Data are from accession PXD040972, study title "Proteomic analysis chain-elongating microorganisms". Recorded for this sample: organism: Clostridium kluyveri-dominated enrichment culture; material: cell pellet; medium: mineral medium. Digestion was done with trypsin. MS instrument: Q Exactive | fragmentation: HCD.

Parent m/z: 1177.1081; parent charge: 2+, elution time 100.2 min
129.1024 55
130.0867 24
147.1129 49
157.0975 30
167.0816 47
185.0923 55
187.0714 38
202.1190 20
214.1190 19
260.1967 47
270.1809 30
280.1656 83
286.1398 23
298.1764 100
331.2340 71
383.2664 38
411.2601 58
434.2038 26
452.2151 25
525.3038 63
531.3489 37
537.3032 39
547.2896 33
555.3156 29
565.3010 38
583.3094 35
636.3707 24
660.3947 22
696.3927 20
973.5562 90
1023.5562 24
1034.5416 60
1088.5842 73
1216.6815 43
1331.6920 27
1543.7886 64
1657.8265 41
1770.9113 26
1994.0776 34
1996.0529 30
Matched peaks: 147.1129 (y1), 260.1967 (y2), 331.2340 (y3), 531.3489 (y5), 660.3947 (y6), 973.5562 (y9), 1088.5842 (y10), 1216.6815 (y11), 1543.7886 (y14), 1657.8265 (y15), 1770.9113 (y16), 1034.5416 (y19^2), 187.0714 (b2), 286.1398 (b3), 583.3094 (b6), 696.3927 (b7), 129.1024 (y1-18), 130.0867 (y1-17), 452.2151 (b5-18), 565.3010 (b6-18), 555.3156 (a6), 157.0975 (int. GV), 167.0816 (int. PS-18), 185.0923 (int. PS), 280.1656 (int. PSI-18), 298.1764 (int. PSI), 411.2601 (int. PSII), 525.3038 (int. PSIIN)
Best match: EGVPSIINPDDKN[+0.9840]ALEESIALK (confidence 99%)
PTMs: deamidation on N13
Error: -1.9 ppm
Bond coverage: 13 of 21
Order not shown by the fragments: E1-G2, P4-I6, P9-D11, A14-E16, S18-I19